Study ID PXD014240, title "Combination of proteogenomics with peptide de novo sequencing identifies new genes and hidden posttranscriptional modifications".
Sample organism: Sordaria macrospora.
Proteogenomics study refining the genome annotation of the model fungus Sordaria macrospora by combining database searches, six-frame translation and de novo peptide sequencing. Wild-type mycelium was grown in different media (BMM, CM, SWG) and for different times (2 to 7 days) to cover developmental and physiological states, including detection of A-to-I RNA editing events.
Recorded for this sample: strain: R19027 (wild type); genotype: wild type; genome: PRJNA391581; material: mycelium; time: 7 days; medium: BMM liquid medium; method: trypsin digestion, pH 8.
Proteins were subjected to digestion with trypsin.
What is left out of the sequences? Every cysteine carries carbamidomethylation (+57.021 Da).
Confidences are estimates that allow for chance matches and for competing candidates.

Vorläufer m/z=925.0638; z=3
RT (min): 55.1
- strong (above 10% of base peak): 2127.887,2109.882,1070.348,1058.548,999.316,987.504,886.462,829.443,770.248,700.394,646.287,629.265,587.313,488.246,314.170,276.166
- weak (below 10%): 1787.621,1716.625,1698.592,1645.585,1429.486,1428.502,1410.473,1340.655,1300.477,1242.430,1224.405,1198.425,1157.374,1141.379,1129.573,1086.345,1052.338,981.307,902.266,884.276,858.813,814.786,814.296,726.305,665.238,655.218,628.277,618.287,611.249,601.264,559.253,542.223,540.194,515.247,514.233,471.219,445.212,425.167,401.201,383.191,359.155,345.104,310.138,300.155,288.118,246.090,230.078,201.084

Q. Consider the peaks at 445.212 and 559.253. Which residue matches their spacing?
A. The difference is 114.041, which corresponds to asparagine (N), residue mass 114.043.

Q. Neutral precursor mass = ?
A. The value is 2772.170 Da, the product of (m/z − 1.00728) and 3.

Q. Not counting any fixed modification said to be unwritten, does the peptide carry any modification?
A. None to report.

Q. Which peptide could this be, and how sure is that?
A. LAEMNSPPDDDDDGGDAATGELVPDTR - 0.99

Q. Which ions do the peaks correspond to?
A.
ion	m/z
y4	488.246
y2	276.166
y8	886.462
y9	987.504
y5	587.313
y6	700.394
y10	1058.548
b6	646.287
y21-H2O	2109.882
y21	2127.887
y7	829.443
b3	314.170
b6-NH3	629.265
internal TGE	288.118
b6-H2O	628.277
y4-NH3	471.219
b5	559.253
y11	1129.573
internal PPDDD	540.194
internal TGEL	401.201
internal PPDDDD	655.218
internal PPDD	425.167
b17-NH3	1698.592
internal GEL	300.155
internal DGG	230.078
internal MN	246.090
y14-H2O	1340.655
internal PPD	310.138
a6	618.287
b4	445.212
internal DAAT	359.155
b7-NH3	726.305
internal DDGG	345.104
b5-NH3	542.223

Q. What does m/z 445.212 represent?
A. The signal at m/z 445.212 corresponds to b4, namely the first 4 residues (LAEM), charge 1+.